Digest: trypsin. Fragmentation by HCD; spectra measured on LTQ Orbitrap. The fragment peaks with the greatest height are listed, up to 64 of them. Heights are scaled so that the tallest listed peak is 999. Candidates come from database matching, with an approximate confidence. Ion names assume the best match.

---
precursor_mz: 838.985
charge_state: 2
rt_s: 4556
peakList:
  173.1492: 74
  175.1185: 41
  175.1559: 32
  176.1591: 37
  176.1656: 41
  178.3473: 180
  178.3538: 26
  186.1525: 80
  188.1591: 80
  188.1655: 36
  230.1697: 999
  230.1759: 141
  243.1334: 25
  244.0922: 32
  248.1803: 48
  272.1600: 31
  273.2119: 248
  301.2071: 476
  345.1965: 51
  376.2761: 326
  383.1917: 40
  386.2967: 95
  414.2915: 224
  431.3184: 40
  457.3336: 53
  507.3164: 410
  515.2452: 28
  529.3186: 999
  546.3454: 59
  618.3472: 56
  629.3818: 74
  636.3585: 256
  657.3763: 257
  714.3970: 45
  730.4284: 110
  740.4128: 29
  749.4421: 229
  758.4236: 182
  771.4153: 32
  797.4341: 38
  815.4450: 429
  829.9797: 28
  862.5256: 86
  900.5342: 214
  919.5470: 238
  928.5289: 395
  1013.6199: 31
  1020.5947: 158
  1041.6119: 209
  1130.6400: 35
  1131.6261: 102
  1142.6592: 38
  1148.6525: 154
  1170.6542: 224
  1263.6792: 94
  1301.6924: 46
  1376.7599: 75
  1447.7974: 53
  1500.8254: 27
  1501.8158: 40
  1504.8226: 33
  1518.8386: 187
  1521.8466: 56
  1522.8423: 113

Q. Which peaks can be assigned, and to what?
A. y1 at 376.2761, y2 at 507.3164, y3 at 636.3585, y4 at 749.4421, y5 at 862.5256, y6 at 919.5470, y7 at 1020.5947, y8 at 1148.6525, y9 at 1263.6792, y10 at 1376.7599, b1 at 301.2071, b2 at 414.2915, b3 at 529.3186, b4 at 657.3763, b5 at 758.4236, b6 at 815.4450, b7 at 928.5289, b8 at 1041.6119, b9 at 1170.6542, b10 at 1301.6924, y3-H2O at 618.3472, y8-H2O at 1130.6400, y8-NH3 at 1131.6261, b5-H2O at 740.4128, b6-H2O at 797.4341, a1 at 273.2119, a2 at 386.2967, a4 at 629.3818, a5 at 730.4284, a7 at 900.5342, a8 at 1013.6199, a9 at 1142.6592, precursor-H2O 2+ at 829.9797, LE internal at 243.1334, DQ internal at 244.0922, TGL internal at 272.1600, tag ion at 230.1697

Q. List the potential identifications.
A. (tmt)-ALDQTGLLEMK(tmt)
Conf.: 99%

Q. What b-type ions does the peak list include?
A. b1, b2, b3, b4, b5, b6, b7, b8, b9 and b10.

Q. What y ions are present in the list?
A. y1, y2, y3, y4, y5, y6, y7, y8, y9 and y10.

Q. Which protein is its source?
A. Protein transport protein Sec23A (SEC23A, Q15436, Homo sapiens), residues 351 to 361; number of other genes with the same peptide: 3.

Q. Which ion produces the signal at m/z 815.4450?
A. It is b6 at m/z 815.4450: the first 6 residues (ALDQTG), charge 1+.